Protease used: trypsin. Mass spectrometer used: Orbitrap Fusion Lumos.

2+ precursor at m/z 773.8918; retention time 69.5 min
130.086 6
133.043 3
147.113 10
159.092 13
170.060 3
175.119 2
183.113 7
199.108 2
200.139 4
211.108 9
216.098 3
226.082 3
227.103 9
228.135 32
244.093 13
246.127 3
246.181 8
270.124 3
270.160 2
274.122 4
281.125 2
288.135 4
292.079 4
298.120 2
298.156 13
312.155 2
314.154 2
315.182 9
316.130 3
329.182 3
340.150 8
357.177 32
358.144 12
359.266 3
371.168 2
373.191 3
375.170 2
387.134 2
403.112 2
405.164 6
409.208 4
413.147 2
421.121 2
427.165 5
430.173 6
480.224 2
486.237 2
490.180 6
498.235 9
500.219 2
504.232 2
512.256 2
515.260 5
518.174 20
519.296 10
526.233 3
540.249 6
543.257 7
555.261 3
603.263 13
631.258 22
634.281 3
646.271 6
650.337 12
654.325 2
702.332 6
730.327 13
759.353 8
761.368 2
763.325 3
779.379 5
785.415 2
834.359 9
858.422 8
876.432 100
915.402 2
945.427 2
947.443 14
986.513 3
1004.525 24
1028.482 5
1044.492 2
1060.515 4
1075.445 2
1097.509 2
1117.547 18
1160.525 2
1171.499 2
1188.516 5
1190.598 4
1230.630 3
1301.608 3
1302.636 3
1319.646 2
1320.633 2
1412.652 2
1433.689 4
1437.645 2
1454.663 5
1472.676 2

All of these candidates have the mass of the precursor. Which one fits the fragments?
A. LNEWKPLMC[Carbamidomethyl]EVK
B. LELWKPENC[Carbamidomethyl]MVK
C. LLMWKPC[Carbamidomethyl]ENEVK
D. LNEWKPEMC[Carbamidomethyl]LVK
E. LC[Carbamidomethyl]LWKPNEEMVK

D. Matches (b and y ions) = 12 for A, 4 for B, 5 for C, 17 for D and 5 for E.

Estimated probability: 0.99
Ions assigned:
* 876.432 = y7
* 228.135 = b2
* 357.177 = b3
* 1004.525 = y8
* 631.258 = internal PEMC[Carbamidomethyl]L
* 518.174 = internal PEMC[Carbamidomethyl]
* 159.092 = imm W
* 730.327 = internal PEMC[Carbamidomethyl]LV
* 244.093 = internal NE
* 650.337 = y5
* 358.144 = internal PEM
* 147.113 = y1
* 519.296 = y4
* 315.182 = internal WK
* 227.103 = internal PE
* 211.108 = b2-17
* 858.422 = y7-18
* 340.150 = b3-17
* 246.181 = y2
* 543.257 = b4
* 405.164 = internal MC[Carbamidomethyl]L
* 430.173 = internal NEW
* 130.086 = y1-17
* 1188.516 = b9
* 1028.482 = b8
* 515.260 = a4
* 779.379 = y6
* 1190.598 = y9
* 274.122 = internal C[Carbamidomethyl]L
* 288.135 = internal EW-28
* 1433.689 = y11
* 292.079 = internal MC[Carbamidomethyl]
* 200.139 = a2
* 1301.608 = b10
* 373.191 = internal C[Carbamidomethyl]LV
* 133.043 = imm C(cam)
* 986.513 = y8-18
* 359.266 = y3
* 246.127 = internal C[Carbamidomethyl]L-28
* 316.130 = internal EW
* 226.082 = internal NE-18
* 526.233 = b4-17
* 329.182 = a3
* 298.120 = internal EW-18
* 504.232 = internal MC[Carbamidomethyl]LV
* 486.237 = internal KPEM
* 1319.646 = y10
* 403.112 = internal EMC[Carbamidomethyl]-18
* 421.121 = internal EMC[Carbamidomethyl]
* 1171.499 = b9-17
* 761.368 = y6-18
* 199.108 = internal PE-28
* 1160.525 = a9
* 654.325 = b5-17
Apparently also in the isolation window: GASTLGILAENEESR, 2+, precursor 773.89. Ions: y1 175.119, b3 216.098, y5 634.281, y6 763.325, y7 834.359, y8 947.443, y10 1117.547, y11 1230.630